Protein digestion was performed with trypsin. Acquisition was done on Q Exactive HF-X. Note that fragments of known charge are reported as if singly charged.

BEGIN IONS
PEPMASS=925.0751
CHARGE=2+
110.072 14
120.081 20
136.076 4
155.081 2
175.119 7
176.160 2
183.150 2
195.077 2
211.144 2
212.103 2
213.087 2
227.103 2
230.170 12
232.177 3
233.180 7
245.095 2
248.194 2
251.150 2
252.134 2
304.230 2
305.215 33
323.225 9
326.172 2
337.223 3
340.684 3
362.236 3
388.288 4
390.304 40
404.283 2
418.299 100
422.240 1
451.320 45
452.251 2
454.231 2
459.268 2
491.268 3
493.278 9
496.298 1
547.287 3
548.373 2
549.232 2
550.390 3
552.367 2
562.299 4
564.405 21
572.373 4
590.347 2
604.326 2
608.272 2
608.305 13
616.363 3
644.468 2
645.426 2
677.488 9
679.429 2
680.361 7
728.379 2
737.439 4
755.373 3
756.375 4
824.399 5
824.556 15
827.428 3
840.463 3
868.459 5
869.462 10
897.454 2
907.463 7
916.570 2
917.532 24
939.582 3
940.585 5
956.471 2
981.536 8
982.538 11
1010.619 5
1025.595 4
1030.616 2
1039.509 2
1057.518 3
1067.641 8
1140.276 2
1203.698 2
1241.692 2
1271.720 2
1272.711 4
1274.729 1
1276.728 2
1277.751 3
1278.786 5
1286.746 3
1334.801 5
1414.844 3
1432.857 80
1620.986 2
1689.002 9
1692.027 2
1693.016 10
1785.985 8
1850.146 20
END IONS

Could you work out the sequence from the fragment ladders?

The precursor has m/z 925.0751 and charge 2+, which gives a neutral mass of 1848.136 Da.

y series, C-terminal end first, starting from the mass of water plus a proton (19.018):
y1 451.320: +432.302 = K(+304.21)
y2 564.405: +113.085 = L/I
y3 677.488: +113.083 = L/I
y4 824.556: +147.068 = F
y5 939.582: +115.026 = D
y6 1010.619: +71.037 = A
y7 1067.641: +57.022 = G
y 1334.801: +267.160 = a gap of unknown composition
Step from the last y ion to MH+: 514.34 = a gap (could be L/I + P, after taking off the terminal +304.21, in either order)

b ions in order from the N-terminus, measured from a proton (1.007):
b1 418.299: +417.292 = L/I with the terminal +304.21
b3 572.373: +154.074 = a gap (could be G + P, in either order)
b 1025.595: +453.222 = a gap of unknown composition

The complement of y 1334.801 lies 97.05 from b 418.299: P
The complement of y 1334.801 lies 57.02 from b 572.373: G
The complement of y 1067.641 lies 210.14 from b 572.373: a gap (could be L/I + P, in either order)

Together the steps give [TMTpro]-LPG[210.14]GADFLLK[TMTpro], with each open stretch written as its mass. Leu and Ile weigh the same, so both are written L.

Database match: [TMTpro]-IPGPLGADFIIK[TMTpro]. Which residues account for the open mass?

- PL: calculated 210.137, observed 210.14
Whole peptide: calculated 1848.137 Da, measured 1848.136.

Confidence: high, 99%
Peak annotations: y1 451.320; y2 564.405; y3 677.488; y4 824.556; y5 939.582; y6 1010.619; y7 1067.641; y10 1334.801; b1 418.299; b3 572.373; b8 1025.595; a1 390.304; precursor-NH3²⁺ 916.570; int. PGP 252.134; int. PGPLG 422.240; int. PLGAD 454.231; int. PGPLGA 493.278; imm F 120.081; tag ion 305.215